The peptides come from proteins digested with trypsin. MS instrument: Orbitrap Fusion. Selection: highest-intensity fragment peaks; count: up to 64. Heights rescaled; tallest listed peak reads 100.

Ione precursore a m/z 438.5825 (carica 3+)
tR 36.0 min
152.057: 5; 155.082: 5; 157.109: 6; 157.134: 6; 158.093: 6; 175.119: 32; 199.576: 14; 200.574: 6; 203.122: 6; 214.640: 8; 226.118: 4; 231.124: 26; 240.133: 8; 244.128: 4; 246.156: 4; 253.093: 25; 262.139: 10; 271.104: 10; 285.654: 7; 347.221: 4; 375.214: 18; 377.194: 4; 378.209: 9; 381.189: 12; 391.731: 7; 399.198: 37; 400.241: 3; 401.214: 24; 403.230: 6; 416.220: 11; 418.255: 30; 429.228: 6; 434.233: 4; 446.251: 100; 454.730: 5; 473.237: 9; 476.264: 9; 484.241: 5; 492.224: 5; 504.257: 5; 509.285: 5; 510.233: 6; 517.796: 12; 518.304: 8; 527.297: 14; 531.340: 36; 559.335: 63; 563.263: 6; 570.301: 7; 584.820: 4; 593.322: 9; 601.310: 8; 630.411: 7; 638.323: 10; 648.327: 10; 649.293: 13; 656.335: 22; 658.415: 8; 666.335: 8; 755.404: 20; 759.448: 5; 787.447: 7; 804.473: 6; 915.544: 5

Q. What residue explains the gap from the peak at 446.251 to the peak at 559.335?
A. Gap of 113.084 observed, consistent with residue mass 113.084 for leucine or isoleucine (L/I).

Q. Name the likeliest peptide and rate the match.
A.
* RFAAIVEKHDK [0.99]

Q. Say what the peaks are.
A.
| m/z | ion |
|---|---|
| 244.128 | y2-18 |
| 253.093 | int. HD |
| 262.139 | y2 |
| 347.221 | a3 |
| 375.214 | b3 |
| 378.209 | y6^2 |
| 381.189 | y3-18 |
| 399.198 | y3 |
| 418.255 | a4 |
| 429.228 | b4-17 |
| 446.251 | b4 |
| 509.285 | y4-18 |
| 510.233 | int. EKHD |
| 517.796 | b9-18^2 |
| 527.297 | y4 |
| 531.340 | a5 |
| 559.335 | b5 |
| 638.323 | y5-18 |
| 656.335 | y5 |
| 755.404 | y6 |
| 759.448 | a7 |
| 787.447 | b7 |
| 915.544 | b8 |

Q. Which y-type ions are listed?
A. y2, y3, y4, y5 and y6.

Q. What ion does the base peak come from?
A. It is b4 at m/z 446.251: the first 4 residues (RFAA), charge 1+.

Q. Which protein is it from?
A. Uncharacterized protein (SPO3325, Q5LN87, Ruegeria pomeroyi), residues 344 to 354.

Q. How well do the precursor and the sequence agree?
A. Against the calculated m/z of 438.5823, the error is +0.4 ppm.